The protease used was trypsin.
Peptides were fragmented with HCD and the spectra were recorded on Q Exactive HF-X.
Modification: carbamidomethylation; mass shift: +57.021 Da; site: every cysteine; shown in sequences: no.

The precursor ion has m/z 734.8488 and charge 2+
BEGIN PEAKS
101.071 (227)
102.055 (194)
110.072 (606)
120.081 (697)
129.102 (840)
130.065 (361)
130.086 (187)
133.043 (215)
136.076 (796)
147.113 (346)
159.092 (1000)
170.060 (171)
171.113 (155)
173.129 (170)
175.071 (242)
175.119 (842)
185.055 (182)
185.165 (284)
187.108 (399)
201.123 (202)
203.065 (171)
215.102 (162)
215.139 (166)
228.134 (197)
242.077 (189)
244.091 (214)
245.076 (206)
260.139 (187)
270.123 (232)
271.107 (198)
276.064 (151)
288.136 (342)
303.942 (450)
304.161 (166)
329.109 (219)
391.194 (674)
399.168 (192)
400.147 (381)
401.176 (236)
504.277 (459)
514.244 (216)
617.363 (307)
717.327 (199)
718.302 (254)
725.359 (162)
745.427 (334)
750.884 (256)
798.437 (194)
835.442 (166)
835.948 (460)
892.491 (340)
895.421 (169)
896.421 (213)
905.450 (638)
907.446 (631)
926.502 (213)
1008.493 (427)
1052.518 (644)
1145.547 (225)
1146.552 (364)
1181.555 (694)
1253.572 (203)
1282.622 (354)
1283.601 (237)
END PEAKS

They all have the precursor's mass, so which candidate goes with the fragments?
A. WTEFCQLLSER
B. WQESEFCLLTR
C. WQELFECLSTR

A. Ion matches (b and y): 11 for A, 2 for B and 2 for C.

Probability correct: 99%
Labelled peaks:
- 175.119: y1
- 304.161: y2
- 391.194: y3
- 504.277: y4
- 617.363: y5
- 745.427: y6
- 905.450: y7
- 1052.518: y8
- 1181.555: y9
- 1282.622: y10
- 288.136: b2
- 270.123: b2-H2O
- 399.168: b3-H2O
- 260.139: a2
- 101.071: Q immonium
- 102.055: E immonium
- 120.081: F immonium
- 133.043: C(cam) immonium
- 159.092: W immonium